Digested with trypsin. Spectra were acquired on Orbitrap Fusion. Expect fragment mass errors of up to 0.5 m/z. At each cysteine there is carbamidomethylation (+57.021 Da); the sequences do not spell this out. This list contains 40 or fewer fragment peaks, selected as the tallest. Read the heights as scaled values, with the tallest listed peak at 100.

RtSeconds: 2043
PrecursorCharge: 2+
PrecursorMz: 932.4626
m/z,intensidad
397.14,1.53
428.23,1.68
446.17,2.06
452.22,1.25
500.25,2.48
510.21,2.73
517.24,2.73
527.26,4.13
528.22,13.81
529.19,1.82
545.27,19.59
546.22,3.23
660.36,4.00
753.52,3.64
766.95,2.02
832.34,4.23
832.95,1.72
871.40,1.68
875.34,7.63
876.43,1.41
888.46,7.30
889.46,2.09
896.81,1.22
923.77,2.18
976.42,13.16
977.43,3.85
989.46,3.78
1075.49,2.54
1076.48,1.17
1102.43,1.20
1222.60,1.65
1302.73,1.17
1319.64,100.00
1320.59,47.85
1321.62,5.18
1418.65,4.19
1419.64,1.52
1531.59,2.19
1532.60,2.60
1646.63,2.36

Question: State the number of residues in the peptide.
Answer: A total of 17 residues.

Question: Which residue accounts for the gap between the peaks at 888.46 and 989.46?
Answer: Gap of 101.00 observed, consistent with residue mass 101.05 for threonine (T).

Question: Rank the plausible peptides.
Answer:
* SLMNVPFVTGNEELDAK - near certain

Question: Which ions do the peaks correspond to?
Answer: a5 = 517.24 | b5-H2O = 527.26 | b5-NH3 = 528.22 | b5-NH3 13C = 529.19 | b5 = 545.27 | b5 13C = 546.22 | y12²⁺ = 660.36 | y14²⁺ = 766.95 | y15²⁺ = 832.34 | b8-NH3 = 871.40 | y8 = 875.34 | y8 13C = 876.43 | b8 = 888.46 | b8 13C = 889.46 | y9 = 976.42 | y9 13C = 977.43 | b9 = 989.46 | y10 = 1075.49 | y10 13C = 1076.48 | y11 = 1222.60 | y12 = 1319.64 | y12 13C = 1320.59 | b14 = 1531.59 | y14 = 1532.60

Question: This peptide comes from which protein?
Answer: Phosphoserine aminotransferase (serC, A0AAC9W1M2), residues 296 to 312.

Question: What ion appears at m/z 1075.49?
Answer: The m/z 1075.49 peak is y10, meaning the last 10 residues (VTGNEELDAK), charge 1+.